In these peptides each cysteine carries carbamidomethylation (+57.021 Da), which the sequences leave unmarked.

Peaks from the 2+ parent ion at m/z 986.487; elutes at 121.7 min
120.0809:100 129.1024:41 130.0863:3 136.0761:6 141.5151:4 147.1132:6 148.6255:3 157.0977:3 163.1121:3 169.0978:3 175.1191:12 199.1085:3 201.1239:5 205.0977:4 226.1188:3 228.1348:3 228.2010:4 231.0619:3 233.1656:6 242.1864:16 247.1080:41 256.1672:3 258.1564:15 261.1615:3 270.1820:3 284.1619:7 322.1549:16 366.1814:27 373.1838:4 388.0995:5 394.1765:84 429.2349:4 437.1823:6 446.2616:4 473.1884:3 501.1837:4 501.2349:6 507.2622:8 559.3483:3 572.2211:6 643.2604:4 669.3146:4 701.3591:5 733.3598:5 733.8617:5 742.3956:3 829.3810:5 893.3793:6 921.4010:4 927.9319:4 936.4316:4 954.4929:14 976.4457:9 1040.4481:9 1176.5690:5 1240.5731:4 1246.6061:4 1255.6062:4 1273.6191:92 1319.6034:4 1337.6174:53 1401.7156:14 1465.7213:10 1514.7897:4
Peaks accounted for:
175.1191	y1 +R
322.1549	y2 +M[Oxidation]
437.1823	y3 +D
893.3793	y8
1040.4481	y9 +F
1240.5731	y11 +TV
1337.6174	y12 +P
669.3146	y12^2+
1465.7213	y13 +K
733.3598	y13^2+
247.1080	b2 +[Acetyl]-GF
394.1765	b3 +F
507.2622	b4 +I
258.1564	y2-64
373.1838	y3-64
829.3810	y8-64
976.4457	y9-64
1176.5690	y11-64
1273.6191	y12-64
1319.6034	y12-18
1401.7156	y13-64
701.3591	y13-64^2+
1514.7897	y14-64
366.1814	a3
954.4929	parent-64^2+
129.1024	int. GV-28
157.0977	int. GV
199.1085	int. PT
201.1239	int. TV
205.0977	int. FG
228.1348	int. VQ
231.0619	int. DD
233.1656	int. FI-28
242.1864	int. IK
261.1615	int. FI
120.0809	F immonium
733.8617	y13^2+ isotope
Candidate: [Acetyl]-GFFIKPTVFGGVQDDM[Oxidation]R (0.85) / other (0.15)
Mods: acetylation on the N-terminus and oxidation on M16
Intensity explained: 86%
Bond coverage: 10 of 16
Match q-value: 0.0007
Organism: Homo sapiens
Precursor neutral mass: 1970.959 Da
Residues whose order the peaks leave open: G1-F2, T7-V8, G10-D14

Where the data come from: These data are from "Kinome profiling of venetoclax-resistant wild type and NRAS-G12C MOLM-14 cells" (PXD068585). The sample under study is from Homo sapiens. The study asks how acute myeloid leukemia cells become resistant to venetoclax and gilteritinib, with RAS pathway stimulation as the suspected cause. Kinome profiling by multiplexed kinase inhibitor bead enrichment compared MOLM-14 cells with wild type or G12C-mutant NRAS, either treatment-naive or venetoclax resistant. Experimental condition: strain: MOLM-14; material: cells; genotype: NRAS G12C; extract: multiplexed kinase inhibitor bead enrichment. Proteins were digested with trypsin. Fragmentation: HCD; instrument: Q Exactive HF.